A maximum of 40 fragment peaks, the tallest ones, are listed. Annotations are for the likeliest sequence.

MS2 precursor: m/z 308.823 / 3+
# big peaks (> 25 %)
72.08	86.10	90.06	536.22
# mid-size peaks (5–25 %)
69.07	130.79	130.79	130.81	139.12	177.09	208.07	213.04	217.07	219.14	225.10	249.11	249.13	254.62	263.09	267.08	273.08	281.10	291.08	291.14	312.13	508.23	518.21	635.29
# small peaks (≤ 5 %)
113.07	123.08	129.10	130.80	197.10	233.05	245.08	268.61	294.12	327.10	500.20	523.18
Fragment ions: 72.08 imm V | 86.10 imm L/I | 90.06 y1 | 177.09 y2 | 197.10 a2 | 225.10 b2 | 268.61 b5++ | 294.12 b3-H2O | 312.13 b3 | 508.23 a5 | 518.21 b5-H2O | 536.22 b5 | 635.29 b6
Hits:
1. SHSSHVISA (0.99)
Chemical formula: C38H61N13O14
Matched intensity: 64%
Bonds covered: 6 of 8
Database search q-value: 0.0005
Source protein: Mediator of RNA polymerase II transcription subunit 12 (MED12, Q93074)
Position in protein: 314-322
Observed mass: 923.447 Da

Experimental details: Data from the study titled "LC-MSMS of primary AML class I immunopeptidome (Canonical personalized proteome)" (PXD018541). The sample analysed here came from Homo sapiens. The study sought tumor-specific antigens for an anti-leukemia vaccine by deep profiling of MHC class I-presented peptides from primary acute myeloid leukemia samples of 19 patients. Immunopeptidomes were searched against personalized canonical proteomes derived from each patient's RNA sequencing. One patient sample was expanded as a xenograft tumor in immunodeficient mice. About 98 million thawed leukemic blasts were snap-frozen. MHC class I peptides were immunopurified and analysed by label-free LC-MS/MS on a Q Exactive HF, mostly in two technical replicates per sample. The sample: material: leukemic blasts; clinical group: acute myeloid leukemia; extract: MHC class I peptides. The peptides were analyzed without enzymatic digestion. Instrument | Q Exactive HF.